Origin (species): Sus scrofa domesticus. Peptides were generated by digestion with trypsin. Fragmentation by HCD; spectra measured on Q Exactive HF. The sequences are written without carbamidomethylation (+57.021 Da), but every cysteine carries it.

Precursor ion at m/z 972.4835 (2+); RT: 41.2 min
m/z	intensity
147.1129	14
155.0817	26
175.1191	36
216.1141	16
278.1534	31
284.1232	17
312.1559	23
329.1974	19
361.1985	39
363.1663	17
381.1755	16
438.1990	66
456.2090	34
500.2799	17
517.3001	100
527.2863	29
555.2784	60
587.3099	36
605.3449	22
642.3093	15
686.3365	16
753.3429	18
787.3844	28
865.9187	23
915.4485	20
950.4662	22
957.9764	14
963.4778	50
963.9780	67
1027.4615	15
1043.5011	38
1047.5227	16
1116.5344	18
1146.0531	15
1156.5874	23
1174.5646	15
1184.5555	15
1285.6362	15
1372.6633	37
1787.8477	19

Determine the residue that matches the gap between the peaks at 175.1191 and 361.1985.
They sit 186.0794 apart, and that matches tryptophan (W) (residue mass 186.0793).

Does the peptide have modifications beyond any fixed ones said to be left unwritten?
Reportable modification: yes; cyclisation to pyroglutamate on the N-terminus.

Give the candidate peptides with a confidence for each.
[Gln->pyro-Glu]-QLSSGVSEIQQTADRWR
P(correct): 99%
Alternatives: -

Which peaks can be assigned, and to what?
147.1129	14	none
155.0817	26	none
175.1191	36	y1
216.1141	16	none
278.1534	31	none
284.1232	17	none
312.1559	23	b3
329.1974	19	none
361.1985	39	y2
363.1663	17	none
381.1755	16	b4-H2O
438.1990	66	b5-H2O
456.2090	34	b5
500.2799	17	none
517.3001	100	y3
527.2863	29	a6
555.2784	60	b6
587.3099	36	y9++
605.3449	22	none
642.3093	15	b7
686.3365	16	y5-NH3
753.3429	18	b8-H2O
787.3844	28	y6-NH3
865.9187	23	none
915.4485	20	y7-NH3
950.4662	22	none
957.9764	14	none
963.4778	50	precursor-H2O++
963.9780	67	precursor-NH3++
1027.4615	15	none
1043.5011	38	y8-NH3
1047.5227	16	none
1116.5344	18	none
1146.0531	15	none
1156.5874	23	y9-NH3
1174.5646	15	none
1184.5555	15	none
1285.6362	15	y10-NH3
1372.6633	37	y11-NH3
1787.8477	19	none